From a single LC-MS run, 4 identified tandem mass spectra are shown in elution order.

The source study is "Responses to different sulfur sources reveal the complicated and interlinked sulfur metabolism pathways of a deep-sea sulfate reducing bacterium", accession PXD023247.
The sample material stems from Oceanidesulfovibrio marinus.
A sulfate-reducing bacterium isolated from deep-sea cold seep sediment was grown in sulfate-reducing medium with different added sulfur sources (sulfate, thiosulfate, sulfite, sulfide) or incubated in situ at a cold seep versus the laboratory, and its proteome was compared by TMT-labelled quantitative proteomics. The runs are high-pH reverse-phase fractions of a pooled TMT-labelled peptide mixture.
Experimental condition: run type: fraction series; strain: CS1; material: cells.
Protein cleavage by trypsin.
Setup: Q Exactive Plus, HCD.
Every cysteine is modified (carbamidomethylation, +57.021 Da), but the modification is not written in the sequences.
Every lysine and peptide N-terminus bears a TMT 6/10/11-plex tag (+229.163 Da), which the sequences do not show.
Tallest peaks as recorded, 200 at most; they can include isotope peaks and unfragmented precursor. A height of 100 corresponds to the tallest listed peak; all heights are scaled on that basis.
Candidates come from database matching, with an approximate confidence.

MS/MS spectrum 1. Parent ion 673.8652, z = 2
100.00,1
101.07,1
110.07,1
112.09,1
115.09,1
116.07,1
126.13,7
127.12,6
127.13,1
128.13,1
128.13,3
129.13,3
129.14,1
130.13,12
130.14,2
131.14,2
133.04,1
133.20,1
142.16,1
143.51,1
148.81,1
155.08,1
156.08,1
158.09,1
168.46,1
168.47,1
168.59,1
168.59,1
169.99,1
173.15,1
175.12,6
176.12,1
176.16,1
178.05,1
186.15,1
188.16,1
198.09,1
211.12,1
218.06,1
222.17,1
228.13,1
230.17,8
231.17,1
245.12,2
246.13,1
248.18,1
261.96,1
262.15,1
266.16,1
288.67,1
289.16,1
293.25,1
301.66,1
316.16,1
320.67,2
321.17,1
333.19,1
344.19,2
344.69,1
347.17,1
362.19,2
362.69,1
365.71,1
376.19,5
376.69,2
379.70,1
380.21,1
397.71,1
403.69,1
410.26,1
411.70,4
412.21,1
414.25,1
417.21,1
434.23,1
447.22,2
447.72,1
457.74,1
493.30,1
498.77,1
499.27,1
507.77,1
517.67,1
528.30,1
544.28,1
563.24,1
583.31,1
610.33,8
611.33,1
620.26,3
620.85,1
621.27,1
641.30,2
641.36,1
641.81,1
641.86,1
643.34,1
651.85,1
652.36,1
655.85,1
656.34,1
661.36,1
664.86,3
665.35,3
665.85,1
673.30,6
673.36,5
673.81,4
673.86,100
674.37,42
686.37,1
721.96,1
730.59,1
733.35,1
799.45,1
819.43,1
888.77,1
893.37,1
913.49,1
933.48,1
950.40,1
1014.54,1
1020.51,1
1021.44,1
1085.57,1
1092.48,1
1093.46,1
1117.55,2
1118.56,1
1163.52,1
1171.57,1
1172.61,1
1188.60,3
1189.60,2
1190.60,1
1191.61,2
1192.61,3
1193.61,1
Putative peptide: PSNGTLNTASR (confidence 0.99)
Peak identities: y1+ = 175.12, y2+ = 262.15, y3+ = 333.19, y4+ = 434.23, y6+ = 661.36, y8+ = 819.43, y9+ = 933.48, y10+ = 1020.51, b2+ = 414.25, b3+ = 528.30, b5+ = 686.37, b6+ = 799.45, b7+ = 913.49, b8+ = 1014.54, b9+ = 1085.57, b10+ = 1172.61, y1-NH3+ = 158.09, y2-NH3+ = 245.12, y3-NH3+ = 316.16, y4-NH3+ = 417.21, parent-H2O++ = 664.86, parent-NH3++ = 665.35, parent++ = 673.86, R-NH3 immonium = 112.09, whole tag = 230.17, tag reporter = 126.13, tag reporter = 127.12, tag reporter = 127.13, tag reporter = 128.13, tag reporter = 128.13, tag reporter = 129.13, tag reporter = 129.14, tag reporter = 130.13, tag reporter = 130.14, tag reporter = 131.14, y1+ 13C = 176.12, whole tag 13C = 231.17, y2-NH3+ 13C = 246.13, parent-NH3++ 13C = 665.85, parent++ 13C = 674.37

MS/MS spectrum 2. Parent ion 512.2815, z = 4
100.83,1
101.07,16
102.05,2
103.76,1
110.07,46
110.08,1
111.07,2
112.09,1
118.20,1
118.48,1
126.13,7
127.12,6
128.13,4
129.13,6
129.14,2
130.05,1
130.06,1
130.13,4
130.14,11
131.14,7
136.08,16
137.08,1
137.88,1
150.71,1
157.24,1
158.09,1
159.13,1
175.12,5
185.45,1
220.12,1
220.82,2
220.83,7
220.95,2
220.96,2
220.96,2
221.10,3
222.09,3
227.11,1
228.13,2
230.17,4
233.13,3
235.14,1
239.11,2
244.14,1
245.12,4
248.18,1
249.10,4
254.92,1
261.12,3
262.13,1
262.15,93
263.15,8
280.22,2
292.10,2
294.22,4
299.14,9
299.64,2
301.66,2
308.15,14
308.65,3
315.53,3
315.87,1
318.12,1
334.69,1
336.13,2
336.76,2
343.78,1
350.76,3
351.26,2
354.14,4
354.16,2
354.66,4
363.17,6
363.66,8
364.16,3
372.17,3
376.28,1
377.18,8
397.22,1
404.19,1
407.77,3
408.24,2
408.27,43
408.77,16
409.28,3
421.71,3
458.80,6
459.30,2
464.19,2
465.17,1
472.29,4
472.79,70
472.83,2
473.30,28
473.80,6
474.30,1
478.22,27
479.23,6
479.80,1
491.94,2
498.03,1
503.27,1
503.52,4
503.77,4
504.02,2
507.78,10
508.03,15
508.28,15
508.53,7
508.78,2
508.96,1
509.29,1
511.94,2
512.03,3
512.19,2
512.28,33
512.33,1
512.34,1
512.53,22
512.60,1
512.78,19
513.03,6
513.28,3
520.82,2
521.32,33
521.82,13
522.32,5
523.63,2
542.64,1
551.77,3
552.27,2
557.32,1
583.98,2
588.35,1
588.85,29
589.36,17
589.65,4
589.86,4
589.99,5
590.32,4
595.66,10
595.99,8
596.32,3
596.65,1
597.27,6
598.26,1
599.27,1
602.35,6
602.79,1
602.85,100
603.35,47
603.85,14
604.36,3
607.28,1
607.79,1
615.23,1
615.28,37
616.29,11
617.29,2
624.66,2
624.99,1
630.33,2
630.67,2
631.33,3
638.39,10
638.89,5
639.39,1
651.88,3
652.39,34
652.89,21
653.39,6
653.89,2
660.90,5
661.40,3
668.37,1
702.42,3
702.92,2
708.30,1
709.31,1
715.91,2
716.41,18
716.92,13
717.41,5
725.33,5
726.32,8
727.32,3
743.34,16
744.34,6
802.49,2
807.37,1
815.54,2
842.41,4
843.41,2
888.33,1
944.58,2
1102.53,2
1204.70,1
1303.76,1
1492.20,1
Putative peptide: KLDEPYVQHTDSR (confidence 0.99)
Peak identities: y1+ = 175.12, y2+ = 262.15, y3+ = 377.18, y4+ = 478.22, y5+ = 615.28, y5++ = 308.15, y6+ = 743.34, y6++ = 372.17, y7+ = 842.41, y7++ = 421.71, y9+ = 1102.53, y9++ = 551.77, y10++++ = 308.65, b1++ = 294.22, b2++ = 350.76, b3+ = 815.54, b3++ = 408.27, b4+ = 944.58, b4++ = 472.79, b5++ = 521.32, b6+ = 1204.70, b6++ = 602.85, b7+ = 1303.76, b7++ = 652.39, b8++ = 716.41, b9+++ = 523.63, b10+++ = 557.32, b11+++ = 595.66, y1-NH3+ = 158.09, y2-H2O+ = 244.14, y2-NH3+ = 245.12, y5-H2O+ = 597.27, y5-H2O++ = 299.14, y6-H2O+ = 725.33, y6-NH3+ = 726.32, y6-H2O++ = 363.17, y6-NH3++ = 363.66, y10-H2O++ = 607.28, parent-H2O++++ = 507.78, parent-NH3++++ = 508.03, parent++++ = 512.28, HT-H2O internal = 221.10, VQ internal = 228.13, PY-CO internal = 233.13, HT internal = 239.11, PY internal = 261.12, HTD-H2O internal = 336.13, HTD internal = 354.14, Q immonium = 101.07, E immonium = 102.05, H immonium = 110.07, R-NH3 immonium = 112.09, Y immonium = 136.08, whole tag = 230.17, tag reporter = 126.13, tag reporter = 127.12, tag reporter = 128.13, tag reporter = 129.13, tag reporter = 129.14, tag reporter = 130.13, tag reporter = 130.14, tag reporter = 131.14, H immonium 13C = 111.07, Y immonium 13C = 137.08, y2+ 13C = 263.15, y5-H2O++ 13C = 299.64, b2++ 13C = 351.26, y6-NH3++ 13C = 364.16, b3++ 13C = 408.77, b3++ 13C2 = 409.28, b4++ 13C = 473.30, b4++ 13C2 = 473.80, b4++ 13C3 = 474.30, y4+ 13C = 479.23, parent-NH3++++ 13C = 508.28, parent-NH3++++ 13C2 = 508.53, parent-NH3++++ 13C3 = 508.78, parent++++ 13C = 512.53, parent++++ 13C2 = 512.78, parent++++ 13C3 = 513.03, b5++ 13C = 521.82, b5++ 13C2 = 522.32, y9++ 13C = 552.27, b11+++ 13C = 595.99, b11+++ 13C2 = 596.32, b11+++ 13C3 = 596.65, b6++ 13C = 603.35, b6++ 13C2 = 603.85, b6++ 13C3 = 604.36, y5+ 13C = 616.29, y5+ 13C2 = 617.29, b7++ 13C = 652.89, b7++ 13C2 = 653.39, b7++ 13C3 = 653.89, b8++ 13C = 716.92, b8++ 13C2 = 717.41, y6-NH3+ 13C = 727.32, y6+ 13C = 744.34, y7+ 13C = 843.41

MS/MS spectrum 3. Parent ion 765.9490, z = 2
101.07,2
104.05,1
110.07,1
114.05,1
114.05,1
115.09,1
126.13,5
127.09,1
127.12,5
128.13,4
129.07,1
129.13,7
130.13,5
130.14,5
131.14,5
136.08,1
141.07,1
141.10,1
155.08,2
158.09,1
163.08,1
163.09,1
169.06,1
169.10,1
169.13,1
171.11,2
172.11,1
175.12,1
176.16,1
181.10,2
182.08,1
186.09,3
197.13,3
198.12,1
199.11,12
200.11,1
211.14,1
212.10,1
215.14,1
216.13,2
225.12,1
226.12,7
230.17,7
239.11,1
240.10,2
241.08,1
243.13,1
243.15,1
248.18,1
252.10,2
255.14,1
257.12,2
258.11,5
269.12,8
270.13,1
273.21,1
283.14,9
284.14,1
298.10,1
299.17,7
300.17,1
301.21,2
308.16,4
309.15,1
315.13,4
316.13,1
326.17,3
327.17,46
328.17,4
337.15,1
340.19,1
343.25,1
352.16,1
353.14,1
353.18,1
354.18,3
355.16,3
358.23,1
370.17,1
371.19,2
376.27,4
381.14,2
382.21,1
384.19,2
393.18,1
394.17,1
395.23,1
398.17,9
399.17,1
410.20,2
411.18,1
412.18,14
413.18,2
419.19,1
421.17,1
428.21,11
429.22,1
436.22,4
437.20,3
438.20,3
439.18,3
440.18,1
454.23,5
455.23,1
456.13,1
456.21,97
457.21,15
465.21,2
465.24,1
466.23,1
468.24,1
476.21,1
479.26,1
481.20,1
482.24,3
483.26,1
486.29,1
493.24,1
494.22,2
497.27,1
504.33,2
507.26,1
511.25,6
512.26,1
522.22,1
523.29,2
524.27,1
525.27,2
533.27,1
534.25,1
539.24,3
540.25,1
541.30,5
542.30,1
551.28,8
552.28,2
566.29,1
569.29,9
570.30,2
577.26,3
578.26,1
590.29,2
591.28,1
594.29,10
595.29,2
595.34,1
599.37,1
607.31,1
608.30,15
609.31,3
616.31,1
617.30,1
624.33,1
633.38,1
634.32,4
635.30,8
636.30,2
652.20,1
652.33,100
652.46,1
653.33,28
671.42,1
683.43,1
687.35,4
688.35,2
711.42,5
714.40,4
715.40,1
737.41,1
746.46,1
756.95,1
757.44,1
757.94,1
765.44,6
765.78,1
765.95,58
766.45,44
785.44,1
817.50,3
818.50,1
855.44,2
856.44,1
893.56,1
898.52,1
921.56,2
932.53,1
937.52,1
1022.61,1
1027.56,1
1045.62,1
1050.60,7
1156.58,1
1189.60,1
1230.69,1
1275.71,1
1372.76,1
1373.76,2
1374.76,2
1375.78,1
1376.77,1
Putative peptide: AGQLDALEQK (confidence 0.90)
Peak identities: y1+ = 376.27, y2+ = 504.33, y3+ = 633.38, y4+ = 746.46, y5+ = 817.50, y6+ = 932.53, y9+ = 1230.69, b1+ = 301.21, b2+ = 358.23, b3+ = 486.29, b4+ = 599.37, b5+ = 714.40, b6+ = 785.44, b7+ = 898.52, b8+ = 1027.56, a1+ = 273.21, parent-H2O++ = 756.95, parent-NH3++ = 757.44, parent++ = 765.95, Q immonium = 101.07, whole tag = 230.17, tag reporter = 126.13, tag reporter = 127.12, tag reporter = 128.13, tag reporter = 129.13, tag reporter = 130.13, tag reporter = 130.14, tag reporter = 131.14, b5+ 13C = 715.40, parent-NH3++ 13C = 757.94, parent++ 13C = 766.45, y5+ 13C = 818.50

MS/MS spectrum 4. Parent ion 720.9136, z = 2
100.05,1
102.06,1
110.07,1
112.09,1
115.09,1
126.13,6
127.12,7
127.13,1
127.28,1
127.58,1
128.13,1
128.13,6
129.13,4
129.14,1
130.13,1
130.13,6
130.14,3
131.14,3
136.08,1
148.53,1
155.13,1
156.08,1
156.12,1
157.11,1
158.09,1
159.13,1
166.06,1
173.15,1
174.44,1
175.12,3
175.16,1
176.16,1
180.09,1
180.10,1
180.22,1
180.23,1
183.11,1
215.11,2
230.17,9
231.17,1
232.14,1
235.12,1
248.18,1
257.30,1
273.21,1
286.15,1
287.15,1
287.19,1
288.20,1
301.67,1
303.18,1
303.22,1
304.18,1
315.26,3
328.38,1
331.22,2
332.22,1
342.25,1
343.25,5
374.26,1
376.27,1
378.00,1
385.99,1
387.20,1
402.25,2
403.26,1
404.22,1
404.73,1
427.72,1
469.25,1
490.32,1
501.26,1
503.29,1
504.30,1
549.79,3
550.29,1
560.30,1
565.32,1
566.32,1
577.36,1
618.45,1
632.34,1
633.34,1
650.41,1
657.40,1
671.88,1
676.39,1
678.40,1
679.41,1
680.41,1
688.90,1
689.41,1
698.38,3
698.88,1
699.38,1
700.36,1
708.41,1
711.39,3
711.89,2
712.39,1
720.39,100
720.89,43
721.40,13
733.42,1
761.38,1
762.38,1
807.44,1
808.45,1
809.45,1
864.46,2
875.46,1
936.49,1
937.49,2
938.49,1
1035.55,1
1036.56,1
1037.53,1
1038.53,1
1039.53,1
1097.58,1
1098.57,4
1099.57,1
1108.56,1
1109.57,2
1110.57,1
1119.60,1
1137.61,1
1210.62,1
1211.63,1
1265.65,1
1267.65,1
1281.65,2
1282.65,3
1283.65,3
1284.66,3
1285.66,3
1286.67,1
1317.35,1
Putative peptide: IPHMGWNK (confidence 0.99)
Peak identities: y1+ = 376.27, y2+ = 490.32, y3+ = 676.39, y4+ = 733.42, y5+ = 864.46, y6++ = 501.26, y7+ = 1098.57, y7++ = 549.79, b1+ = 343.25, b3+ = 577.36, b4+ = 708.41, a1+ = 315.26, a4+ = 680.41, H immonium = 110.07, whole tag = 230.17, tag reporter = 126.13, tag reporter = 127.12, tag reporter = 127.13, tag reporter = 128.13, tag reporter = 128.13, tag reporter = 129.13, tag reporter = 129.14, tag reporter = 130.13, tag reporter = 130.13, tag reporter = 130.14, tag reporter = 131.14, whole tag 13C = 231.17, y7++ 13C = 550.29, y7+ 13C = 1099.57
Apparently also in the isolation window: TAYLEEVTAGR, charge 2, m/z 719.89; its peaks: y1+ = 175.12, y2+ = 232.14, y3+ = 303.18, b2+ = 402.25, y4+ = 404.22, y5+ = 503.29, b3+ = 565.32, y6+ = 632.34, b4+ = 678.40, y7+ = 761.38, b5+ = 807.44, b6+ = 936.49, b7+ = 1035.55, y10+ = 1108.56